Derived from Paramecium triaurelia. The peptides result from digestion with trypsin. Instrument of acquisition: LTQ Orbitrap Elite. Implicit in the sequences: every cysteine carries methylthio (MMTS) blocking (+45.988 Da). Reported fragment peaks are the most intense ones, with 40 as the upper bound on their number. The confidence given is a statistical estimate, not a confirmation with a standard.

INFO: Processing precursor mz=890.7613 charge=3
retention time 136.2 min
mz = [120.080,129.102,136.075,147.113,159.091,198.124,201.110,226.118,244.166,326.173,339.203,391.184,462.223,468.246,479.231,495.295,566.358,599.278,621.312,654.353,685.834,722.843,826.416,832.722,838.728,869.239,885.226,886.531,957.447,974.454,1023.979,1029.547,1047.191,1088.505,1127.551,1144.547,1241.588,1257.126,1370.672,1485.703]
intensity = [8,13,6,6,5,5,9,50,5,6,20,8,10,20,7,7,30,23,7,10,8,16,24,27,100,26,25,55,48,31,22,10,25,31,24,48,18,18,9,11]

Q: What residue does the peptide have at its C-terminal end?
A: Lysine (K)

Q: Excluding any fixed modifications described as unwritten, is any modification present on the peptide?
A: No modifications to list.

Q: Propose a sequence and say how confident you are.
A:
  GVPQIEVSFDLDENGIMNIHAEDK (high)

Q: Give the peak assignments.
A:
120.080,F immonium
129.102,a2
147.113,y1
339.203,PQI internal
391.184,y3
462.223,y4
468.246,PQIE internal
479.231,y8^2+
495.295,b5
599.278,y5
621.312,y11^2+
654.353,PQIEVS internal
685.834,y12^2+
826.416,y7
957.447,y8
974.454,y17^2+
1023.979,y18^2+
1088.505,y19^2+
1127.551,y10
1241.588,y11

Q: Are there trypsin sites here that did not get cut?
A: There are none.

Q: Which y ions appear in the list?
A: y1, y3, y4, y5, y7, y8, y10, y11, y12, y17, y18 and y19.